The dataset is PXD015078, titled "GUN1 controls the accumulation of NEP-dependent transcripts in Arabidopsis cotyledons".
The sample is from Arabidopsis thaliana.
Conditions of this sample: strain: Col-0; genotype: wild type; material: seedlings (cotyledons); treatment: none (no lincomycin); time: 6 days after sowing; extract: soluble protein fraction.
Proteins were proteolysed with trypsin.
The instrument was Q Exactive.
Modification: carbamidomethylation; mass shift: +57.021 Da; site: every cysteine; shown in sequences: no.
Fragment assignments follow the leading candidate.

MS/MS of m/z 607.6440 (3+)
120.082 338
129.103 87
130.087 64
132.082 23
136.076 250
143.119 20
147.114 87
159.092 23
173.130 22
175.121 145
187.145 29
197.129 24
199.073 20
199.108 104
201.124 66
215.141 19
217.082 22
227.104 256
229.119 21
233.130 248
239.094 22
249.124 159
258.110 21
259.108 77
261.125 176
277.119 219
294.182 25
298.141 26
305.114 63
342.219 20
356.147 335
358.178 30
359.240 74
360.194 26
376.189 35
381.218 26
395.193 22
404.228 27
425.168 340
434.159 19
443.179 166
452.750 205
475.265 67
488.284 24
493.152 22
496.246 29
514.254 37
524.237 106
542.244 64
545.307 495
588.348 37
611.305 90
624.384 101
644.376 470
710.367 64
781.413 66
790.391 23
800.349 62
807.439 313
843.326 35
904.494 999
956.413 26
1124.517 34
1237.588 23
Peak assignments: 175.121 (y1), 359.240 (y3), 488.284 (y4), 545.307 (y5), 644.376 (y6), 807.439 (y7), 404.228 (y7^2+), 904.494 (y8), 452.750 (y8^2+), 277.119 (b2), 376.189 (b3), 342.219 (y3-NH3), 259.108 (b2-H2O), 358.178 (b3-H2O), 800.349 (b7-H2O), 249.124 (a2), 197.129 (VP internal), 199.073 (ES-H2O internal), 199.108 (PE-CO internal), 217.082 (ES internal), 227.104 (PE internal), 233.130 (PY-CO internal), 258.110 (GEA internal), 261.125 (PY internal), 356.147 (PEE internal), 360.194 (VPY internal), 443.179 (PEES internal), 120.082 (immonium F), 136.076 (immonium Y)
Putative IDs:
1) EFVPEESVPYVGEALR, probability 99%
Modified residues: none
Mass error: +6.0 ppm
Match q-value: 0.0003
Order not fixed by the main ion series: E1-F2, P4-V8, A14-L15